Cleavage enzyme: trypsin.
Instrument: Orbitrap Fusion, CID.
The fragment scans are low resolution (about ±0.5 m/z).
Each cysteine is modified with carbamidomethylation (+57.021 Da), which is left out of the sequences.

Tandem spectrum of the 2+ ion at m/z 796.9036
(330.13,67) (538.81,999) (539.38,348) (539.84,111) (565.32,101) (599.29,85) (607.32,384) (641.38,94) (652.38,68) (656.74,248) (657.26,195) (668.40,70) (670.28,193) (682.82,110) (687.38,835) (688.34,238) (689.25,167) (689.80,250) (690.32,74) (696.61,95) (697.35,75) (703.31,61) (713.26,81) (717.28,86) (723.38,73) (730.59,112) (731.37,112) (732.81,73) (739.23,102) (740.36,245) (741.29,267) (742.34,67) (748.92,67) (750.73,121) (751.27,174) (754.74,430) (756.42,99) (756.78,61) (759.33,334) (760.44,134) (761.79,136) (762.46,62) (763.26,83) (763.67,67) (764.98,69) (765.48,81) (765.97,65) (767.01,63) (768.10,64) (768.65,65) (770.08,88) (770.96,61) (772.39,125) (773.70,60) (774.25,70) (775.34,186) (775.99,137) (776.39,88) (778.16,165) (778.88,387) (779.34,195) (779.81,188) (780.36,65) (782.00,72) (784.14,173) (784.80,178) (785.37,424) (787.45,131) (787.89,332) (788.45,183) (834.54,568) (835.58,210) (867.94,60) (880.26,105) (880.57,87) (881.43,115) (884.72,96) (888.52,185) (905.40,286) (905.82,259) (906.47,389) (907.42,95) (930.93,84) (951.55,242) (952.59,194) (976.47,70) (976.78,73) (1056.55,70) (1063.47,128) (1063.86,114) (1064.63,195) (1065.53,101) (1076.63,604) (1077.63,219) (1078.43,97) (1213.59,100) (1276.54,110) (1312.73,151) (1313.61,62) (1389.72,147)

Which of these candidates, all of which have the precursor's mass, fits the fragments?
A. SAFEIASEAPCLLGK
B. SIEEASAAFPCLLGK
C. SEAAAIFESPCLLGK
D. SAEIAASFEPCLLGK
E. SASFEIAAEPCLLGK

B

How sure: very strong, 99%
What each peak is: 330.13: b3 | 599.29: b6-H2O | 670.28: b7-H2O | 687.38: y6 | 741.29: b8-H2O | 742.34: b8-H2O M+1 | 759.33: b8 | 760.44: b8 M+1 | 787.89: parent-H2O^2 | 834.54: y7 | 835.58: y7 M+1 | 888.52: y8-NH3 or b9-H2O | 905.40: y8 | 906.47: b9 | 907.42: b9 M+1 | 976.47: y9 | 1063.47: y10 | 1276.54: b12 | 1389.72: b13